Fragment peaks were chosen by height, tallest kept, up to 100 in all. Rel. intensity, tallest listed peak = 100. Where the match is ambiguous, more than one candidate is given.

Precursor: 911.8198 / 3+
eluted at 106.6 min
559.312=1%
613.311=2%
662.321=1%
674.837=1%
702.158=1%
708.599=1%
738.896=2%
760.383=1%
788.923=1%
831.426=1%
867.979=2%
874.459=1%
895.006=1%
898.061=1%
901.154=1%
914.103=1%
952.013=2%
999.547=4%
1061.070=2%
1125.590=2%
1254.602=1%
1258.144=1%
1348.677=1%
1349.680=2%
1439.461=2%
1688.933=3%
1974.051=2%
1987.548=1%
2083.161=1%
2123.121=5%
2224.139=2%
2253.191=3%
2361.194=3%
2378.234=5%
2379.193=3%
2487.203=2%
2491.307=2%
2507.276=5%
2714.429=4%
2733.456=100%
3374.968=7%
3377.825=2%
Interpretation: LLEQEFADVIVKPHDPATVDEVLR
Confidence: 90%
Runners-up: nothing close
PTMs: none; Formula: C123H197N31O39; Monoisotopic mass: 2732.4385 Da; Matched intensity: 73%; Bonds covered: 11 of 23; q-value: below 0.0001; Source protein: Cornulin (CRNN, Q9UBG3); Order taken from the database: D8-V9, I10-V11, P13-D15, P16-A17, T18-R24
Fragment ions: 999.547 = y9, 1348.677 = y12, 674.837 = y12++, 738.896 = y13++, 1688.933 = y15, 1974.051 = y18, 1061.070 = y19++, 1125.590 = y20++, 2378.234 = y21, 2507.276 = y22, 613.311 = b5, 760.383 = b6, 831.426 = b7, 952.013 = b17++, 2361.194 = y21-NH3, 2733.456 = precursor

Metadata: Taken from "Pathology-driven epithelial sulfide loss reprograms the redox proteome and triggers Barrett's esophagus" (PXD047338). Species sampled: Homo sapiens. Proteolysis was carried out with trypsin. Spectra were acquired on timsTOF Pro 2.